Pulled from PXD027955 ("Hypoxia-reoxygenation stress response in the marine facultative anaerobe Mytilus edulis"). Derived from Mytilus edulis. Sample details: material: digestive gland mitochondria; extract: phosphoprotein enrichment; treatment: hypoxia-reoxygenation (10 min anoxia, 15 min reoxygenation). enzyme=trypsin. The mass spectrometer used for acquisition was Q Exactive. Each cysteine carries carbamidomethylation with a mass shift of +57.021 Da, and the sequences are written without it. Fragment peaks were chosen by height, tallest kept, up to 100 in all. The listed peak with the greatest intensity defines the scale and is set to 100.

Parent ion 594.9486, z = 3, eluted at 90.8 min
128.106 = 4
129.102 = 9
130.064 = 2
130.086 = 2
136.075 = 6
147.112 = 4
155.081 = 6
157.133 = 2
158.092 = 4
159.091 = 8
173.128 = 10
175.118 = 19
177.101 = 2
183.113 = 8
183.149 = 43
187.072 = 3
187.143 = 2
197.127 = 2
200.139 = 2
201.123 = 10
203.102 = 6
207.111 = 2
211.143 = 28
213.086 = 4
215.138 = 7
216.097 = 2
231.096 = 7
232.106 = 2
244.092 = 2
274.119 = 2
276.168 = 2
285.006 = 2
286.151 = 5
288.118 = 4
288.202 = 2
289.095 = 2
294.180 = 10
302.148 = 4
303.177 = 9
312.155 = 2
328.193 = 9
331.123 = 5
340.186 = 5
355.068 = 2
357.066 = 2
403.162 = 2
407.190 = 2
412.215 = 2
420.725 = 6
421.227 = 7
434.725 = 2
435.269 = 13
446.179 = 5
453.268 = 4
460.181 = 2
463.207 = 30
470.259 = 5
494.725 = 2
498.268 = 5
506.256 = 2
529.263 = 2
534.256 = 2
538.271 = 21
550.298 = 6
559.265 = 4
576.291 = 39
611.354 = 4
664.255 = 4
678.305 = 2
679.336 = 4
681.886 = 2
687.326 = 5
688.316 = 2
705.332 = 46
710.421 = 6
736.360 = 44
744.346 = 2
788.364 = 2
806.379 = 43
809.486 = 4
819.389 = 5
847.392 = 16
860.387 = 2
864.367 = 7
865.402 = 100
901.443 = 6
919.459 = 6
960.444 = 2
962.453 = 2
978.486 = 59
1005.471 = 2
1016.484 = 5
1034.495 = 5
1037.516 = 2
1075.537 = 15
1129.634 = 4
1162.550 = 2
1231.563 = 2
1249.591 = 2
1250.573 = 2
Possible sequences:
1. VTEGFSGADLTEICQR 0.99
Precursor error: -0.8 ppm | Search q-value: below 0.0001 | Protein match: VCP (MEDL_2453, A0A8S3PVZ6) | Location: 583-598 | Taxon: Mytilus edulis | Precursor neutral mass: 1781.824 Da | Residues the ladder does not order: V1-T2, E3-F5
Ion assignments: y1-NH3 = 158.09 | a2 = 173.13 | y1 = 175.12 | b2-H2O = 183.11 | b2 = 201.12 | internal SGA = 216.10 | y3^2+ = 232.11 | internal GAD = 244.09 | y2-NH3 = 286.15 | internal TEG = 288.12 | y2 = 303.18 | b3-H2O = 312.16 | internal SGAD = 331.12 | internal EIC = 403.16 | y3-NH3 = 446.18 | y3 = 463.21 | a5 = 506.26 | b5 = 534.26 | y4-NH3 = 559.27 | y4 = 576.29 | b7 = 678.31 | y5-H2O = 687.33 | y5 = 705.33 | y6-H2O = 788.36 | y6 = 806.38 | b9 = 864.37 | y7-H2O = 901.44 | y7 = 919.46 | y8-H2O = 1016.48 | y8 = 1034.50 | y10 = 1162.55 | y11-H2O = 1231.56 | y11 = 1249.59